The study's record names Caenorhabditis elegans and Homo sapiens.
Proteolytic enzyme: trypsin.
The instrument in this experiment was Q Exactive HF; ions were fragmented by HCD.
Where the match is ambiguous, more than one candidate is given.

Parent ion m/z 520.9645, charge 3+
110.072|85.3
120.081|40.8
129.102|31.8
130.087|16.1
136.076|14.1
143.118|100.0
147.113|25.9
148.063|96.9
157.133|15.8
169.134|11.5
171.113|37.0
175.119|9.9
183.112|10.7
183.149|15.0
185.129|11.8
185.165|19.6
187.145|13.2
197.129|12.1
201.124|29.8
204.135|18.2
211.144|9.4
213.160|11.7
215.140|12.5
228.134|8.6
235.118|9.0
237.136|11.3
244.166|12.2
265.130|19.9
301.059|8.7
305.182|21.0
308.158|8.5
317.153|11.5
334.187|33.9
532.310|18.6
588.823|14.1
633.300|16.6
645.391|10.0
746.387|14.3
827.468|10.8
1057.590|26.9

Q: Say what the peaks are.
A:
110.072	immonium H
129.102	y1-H2O
130.087	y1-NH3
143.118	a2
147.113	y1
169.134	VP-CO internal
171.113	b2
187.145	LT-CO internal
197.129	VP internal
201.124	y4-NH3++
204.135	y2
215.140	LT internal
228.134	LN internal
235.118	HP internal
237.136	VH internal
305.182	y3
334.187	PVH internal
532.310	y5
588.823	y11-H2O++
633.300	PVHPSD internal
645.391	y6
1057.590	y10

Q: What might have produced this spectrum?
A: AVPVHPSDILNLTGK (0.99)